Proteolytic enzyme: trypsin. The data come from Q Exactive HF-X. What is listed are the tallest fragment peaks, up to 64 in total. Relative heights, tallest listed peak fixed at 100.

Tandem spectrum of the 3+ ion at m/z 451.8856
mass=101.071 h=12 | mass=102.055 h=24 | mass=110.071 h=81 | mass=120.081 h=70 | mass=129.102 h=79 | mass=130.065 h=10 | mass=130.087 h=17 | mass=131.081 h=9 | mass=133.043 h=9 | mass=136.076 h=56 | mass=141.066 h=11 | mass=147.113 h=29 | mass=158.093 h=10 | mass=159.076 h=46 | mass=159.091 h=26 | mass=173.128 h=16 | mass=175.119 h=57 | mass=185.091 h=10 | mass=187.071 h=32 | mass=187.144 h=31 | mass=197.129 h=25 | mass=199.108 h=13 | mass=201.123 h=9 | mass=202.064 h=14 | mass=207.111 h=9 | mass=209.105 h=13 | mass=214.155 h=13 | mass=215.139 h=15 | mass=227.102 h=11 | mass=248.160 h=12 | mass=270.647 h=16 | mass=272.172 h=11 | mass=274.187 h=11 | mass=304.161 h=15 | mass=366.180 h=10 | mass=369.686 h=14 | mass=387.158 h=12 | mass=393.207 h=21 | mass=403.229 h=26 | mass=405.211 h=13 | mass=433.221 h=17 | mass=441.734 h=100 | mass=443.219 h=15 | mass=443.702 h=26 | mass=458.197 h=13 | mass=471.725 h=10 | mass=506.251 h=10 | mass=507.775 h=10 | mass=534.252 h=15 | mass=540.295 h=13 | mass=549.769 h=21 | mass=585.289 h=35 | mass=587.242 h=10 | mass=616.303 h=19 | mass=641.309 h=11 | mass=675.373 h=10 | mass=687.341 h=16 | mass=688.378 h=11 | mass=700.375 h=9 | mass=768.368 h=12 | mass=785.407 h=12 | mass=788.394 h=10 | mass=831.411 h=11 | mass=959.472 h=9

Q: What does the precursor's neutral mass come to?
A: (m/z − 1.00728) × 3 = 1352.635 Da.

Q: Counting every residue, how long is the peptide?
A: Its length is 11 residues.

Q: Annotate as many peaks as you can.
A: 175.119 is y1+ +R, 304.161 is y2+ +E, 403.229 is y3+ +V, 540.295 is y4+ +H, 270.647 is y4++, 831.411 is y7+ +SGF, 959.472 is y8+ +Q, 366.180 is y9+++ +H, 158.093 is y1-NH3+, 471.725 is y8-NH3++, 101.071 is immonium Q, 102.055 is immonium E, 110.071 is immonium H, 120.081 is immonium F, 159.091 is immonium W

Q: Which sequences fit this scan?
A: {"WAHQSGFHVER": "99%"}